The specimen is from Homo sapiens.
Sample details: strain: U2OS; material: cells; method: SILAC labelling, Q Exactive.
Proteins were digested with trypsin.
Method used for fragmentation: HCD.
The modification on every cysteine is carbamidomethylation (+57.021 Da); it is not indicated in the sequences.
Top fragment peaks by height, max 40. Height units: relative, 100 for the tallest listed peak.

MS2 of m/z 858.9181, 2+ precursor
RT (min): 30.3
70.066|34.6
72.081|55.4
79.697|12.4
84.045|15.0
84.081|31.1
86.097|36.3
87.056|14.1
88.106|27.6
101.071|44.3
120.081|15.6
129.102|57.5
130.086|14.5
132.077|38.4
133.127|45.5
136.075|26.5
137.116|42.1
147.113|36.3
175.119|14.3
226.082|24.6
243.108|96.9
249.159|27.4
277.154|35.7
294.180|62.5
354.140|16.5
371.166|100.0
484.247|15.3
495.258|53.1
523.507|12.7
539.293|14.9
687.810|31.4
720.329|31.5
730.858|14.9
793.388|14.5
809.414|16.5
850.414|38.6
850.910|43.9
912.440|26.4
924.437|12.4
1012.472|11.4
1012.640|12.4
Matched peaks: 147.113 (y1); 294.180 (y2); 495.258 (y4); 809.414 (y7); 924.437 (y8); 243.108 (b2); 371.166 (b3); 484.247 (b4); 793.388 (b7); 129.102 (y1-H2O); 130.086 (y1-NH3); 277.154 (y2-NH3); 226.082 (b2-NH3); 354.140 (b3-NH3); 87.056 (a1); 850.414 (precursor-NH3++); 72.081 (immonium V); 84.045 (immonium Q-NH3); 84.081 (immonium K-NH3); 86.097 (immonium L/I); 101.071 (immonium Q); 120.081 (immonium F); 850.910 (precursor-NH3++ isotope)
Potential peptides:
1. NQQITHAN(deam)NTVSNFK (prob. 95%)
Molecular formula: C72H113N23O26 | Calculated monoisotopic mass: 1715.8227 Da | Error: -0.6 ppm | Intensity explained: 67% | Bond coverage: 8 of 14 | From protein: Heat shock protein 105 kDa (HSPH1, Q92598) | Residues: 54-68 | Measured neutral mass: 1715.822 Da